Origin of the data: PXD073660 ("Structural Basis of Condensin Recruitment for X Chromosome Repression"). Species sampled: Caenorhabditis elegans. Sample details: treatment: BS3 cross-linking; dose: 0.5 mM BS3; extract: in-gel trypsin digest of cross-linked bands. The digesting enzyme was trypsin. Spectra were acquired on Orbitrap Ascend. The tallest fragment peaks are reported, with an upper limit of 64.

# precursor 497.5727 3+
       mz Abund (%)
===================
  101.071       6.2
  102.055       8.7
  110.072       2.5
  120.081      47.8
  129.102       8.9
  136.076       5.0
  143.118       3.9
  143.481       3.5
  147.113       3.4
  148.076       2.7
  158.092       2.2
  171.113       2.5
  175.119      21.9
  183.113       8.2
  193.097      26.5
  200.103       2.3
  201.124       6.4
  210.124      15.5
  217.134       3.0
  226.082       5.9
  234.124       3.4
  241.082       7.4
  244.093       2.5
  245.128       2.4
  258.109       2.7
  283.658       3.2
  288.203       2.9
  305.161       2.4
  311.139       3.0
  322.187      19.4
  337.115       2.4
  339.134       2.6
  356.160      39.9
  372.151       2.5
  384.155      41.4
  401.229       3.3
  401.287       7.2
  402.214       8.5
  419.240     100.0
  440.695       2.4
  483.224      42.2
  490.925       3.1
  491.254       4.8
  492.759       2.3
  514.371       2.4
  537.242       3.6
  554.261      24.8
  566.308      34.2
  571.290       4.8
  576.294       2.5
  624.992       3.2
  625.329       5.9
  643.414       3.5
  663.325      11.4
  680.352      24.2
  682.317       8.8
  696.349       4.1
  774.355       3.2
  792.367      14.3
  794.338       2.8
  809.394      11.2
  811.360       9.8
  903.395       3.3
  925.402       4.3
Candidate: (+57.02)-YYVAQENFPFR
Confidence: 75%
Close rivals: something unlisted, 25%
Measured neutral mass: 1489.696 Da
Identified fragments:
immonium Q	101.071
immonium E	102.055
immonium F	120.081
immonium Y	136.076
internal VA-28	143.118
y1-17	158.092
internal VA	171.113
y1	175.119
a1	193.097
internal AQ	200.103
y3(2+)	210.124
internal FP-28	217.134
internal EN-18	226.082
internal EN	244.093
internal FP	245.128
internal QE	258.109
y4(2+)	283.658
y2-17	305.161
y2	322.187
a2	356.160
internal QEN	372.151
b2	384.155
y3-18	401.229
y3-17	402.214
y3	419.240
b3	483.224
b4	554.261
y4	566.308
y5-17	663.325
y5	680.352
b5	682.317
y6-17	792.367
b6-17	794.338
y6	809.394
b6	811.360
b7	925.402